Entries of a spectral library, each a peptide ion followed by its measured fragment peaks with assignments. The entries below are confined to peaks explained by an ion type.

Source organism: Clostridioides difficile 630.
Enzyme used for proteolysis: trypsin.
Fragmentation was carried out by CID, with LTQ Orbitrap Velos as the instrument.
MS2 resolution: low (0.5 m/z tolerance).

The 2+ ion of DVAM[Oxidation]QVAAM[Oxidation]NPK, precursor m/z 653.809
[358.24, 22] [y3], [433.14, 20] [b4], [487.35, 22] [y4-H2O], [505.27, 48] [y4], [506.29, 16] [y4 13C],
[511.34, 38] [y9++], [546.75, 100] [y10++], [561.26, 22] [b5], [576.33, 69] [y5], [647.36, 67] [y6],
[731.34, 44] [b7], [746.44, 48] [y7], [802.44, 24] [b8], [874.52, 56] [y8], [949.48, 36] [b9],
[1063.54, 20] [b10]
How sure: 99%

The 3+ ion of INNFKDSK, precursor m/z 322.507
[147.09, 5] [y1], [216.16, 3] [y2-H2O], [228.16, 3] [b2], [234.15, 29] [y2], [304.02, 18] [y5-H2O++ or y5-NH3++],
[313.07, 16] [y5++], [349.26, 4] [y3], [358.04, 8] [b6-H2O++ or b6-NH3++], [366.84, 45] [b6++], [369.83, 9] [y6++],
[426.87, 100] [y7++]
How sure: 95%

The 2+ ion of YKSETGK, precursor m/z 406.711
[129.04, 16] [y1-H2O], [147.04, 4] [y1], [275.12, 5] [b2-NH3], [292.15, 18] [b2], [305.23, 8] [y3],
[325.30, 10] [y6++], [379.08, 5] [b3], [397.47, 100] [parent-H2O++], [503.28, 6] [y5-H2O], [508.18, 4] [b4],
[521.27, 78] [y5], [522.29, 16] [y5 13C]
How sure: 98%

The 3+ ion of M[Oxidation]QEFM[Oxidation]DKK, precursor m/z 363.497
[138.13, 5] [y2++], [275.24, 4] [y2], [342.35, 100] [y5++], [357.59, 17] [parent-H2O+++], [407.41, 9] [y6++],
[471.34, 5] [y7++], [814.33, 4] [b6]
How sure: 95%